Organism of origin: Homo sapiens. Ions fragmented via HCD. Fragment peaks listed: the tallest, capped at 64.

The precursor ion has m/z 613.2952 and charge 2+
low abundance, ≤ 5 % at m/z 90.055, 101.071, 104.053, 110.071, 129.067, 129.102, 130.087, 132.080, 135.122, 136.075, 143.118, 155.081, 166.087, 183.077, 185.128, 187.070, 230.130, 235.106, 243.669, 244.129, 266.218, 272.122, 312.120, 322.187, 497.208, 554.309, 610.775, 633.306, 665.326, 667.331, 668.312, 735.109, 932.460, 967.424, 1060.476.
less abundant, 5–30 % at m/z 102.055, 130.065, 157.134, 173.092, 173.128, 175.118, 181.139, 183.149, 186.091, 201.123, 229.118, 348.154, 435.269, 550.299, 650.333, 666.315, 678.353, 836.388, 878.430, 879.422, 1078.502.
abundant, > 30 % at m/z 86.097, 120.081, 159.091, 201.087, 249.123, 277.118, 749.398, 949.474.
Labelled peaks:
175.12 y1
322.19 y2
435.27 y3
550.30 y4
678.35 y5
749.40 y6
878.43 y7
949.47 y8
1078.50 y9
277.12 b2
348.15 b3
932.46 y8-17
249.12 a2
173.09 EA-28 internal
183.08 EA-18 internal
201.09 EA internal
201.12 DL-28 internal
229.12 DL internal
272.12 AEA internal
86.10 immonium L/I
101.07 immonium Q
102.06 immonium E
120.08 immonium F
Peptide call: FEAEAQDLFR
Certainty: 99%
PTMs: none | Chemical formula: C55H80N14O18 | Theoretical neutral mass: 1224.5775 Da | Precursor mass error: -1.3 ppm | Share of listed intensity explained: 71% | Taxon: Homo sapiens | Neutral mass: 1224.576 Da | Order not fixed by the main ion series: none